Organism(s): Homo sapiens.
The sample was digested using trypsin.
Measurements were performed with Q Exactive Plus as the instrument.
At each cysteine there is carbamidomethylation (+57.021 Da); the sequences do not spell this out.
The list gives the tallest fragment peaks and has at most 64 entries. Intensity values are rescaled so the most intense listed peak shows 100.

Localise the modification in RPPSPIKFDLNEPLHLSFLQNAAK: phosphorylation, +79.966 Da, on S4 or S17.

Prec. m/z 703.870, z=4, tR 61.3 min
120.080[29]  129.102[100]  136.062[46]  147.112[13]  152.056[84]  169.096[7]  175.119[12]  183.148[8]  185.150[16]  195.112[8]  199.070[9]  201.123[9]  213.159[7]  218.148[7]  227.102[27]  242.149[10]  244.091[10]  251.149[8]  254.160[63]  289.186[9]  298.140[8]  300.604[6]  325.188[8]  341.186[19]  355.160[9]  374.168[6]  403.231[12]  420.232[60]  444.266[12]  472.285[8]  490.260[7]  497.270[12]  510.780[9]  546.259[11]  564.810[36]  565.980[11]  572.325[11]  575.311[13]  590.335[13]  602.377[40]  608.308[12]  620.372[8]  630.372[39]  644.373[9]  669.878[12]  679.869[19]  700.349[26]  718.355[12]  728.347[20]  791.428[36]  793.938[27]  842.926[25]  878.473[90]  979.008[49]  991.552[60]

A fit to y8 at 878.473, y17 2+ at 979.008 and y9 at 991.552 is obtained with S4 and not with S17. The answer is S4, corresponding to RPPS[+79.9663]PIKFDLNEPLHLSFLQNAAK.

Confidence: 99%
Peak identities: F immonium at 120.08; y1-H2O at 129.10; y1 at 147.11; int PP at 195.11; y2-NH3 at 201.12; y2 at 218.15; int EP at 227.10; int LQ at 242.15; int NE at 244.09; int LH at 251.15; b2 at 254.16; y3 at 289.19; y4 at 403.23; b4-H3PO4 at 420.23; b9-H3PO4 2+ at 510.78; y10 2+ at 564.81; b6-H3PO4 at 630.37; y6 at 644.37; y12 2+ at 669.88; a6 at 700.35; b6 at 728.35; b14-H3PO4 2+ at 793.94; b14 2+ at 842.93; y8 at 878.47; y17 2+ at 979.01; y9 at 991.55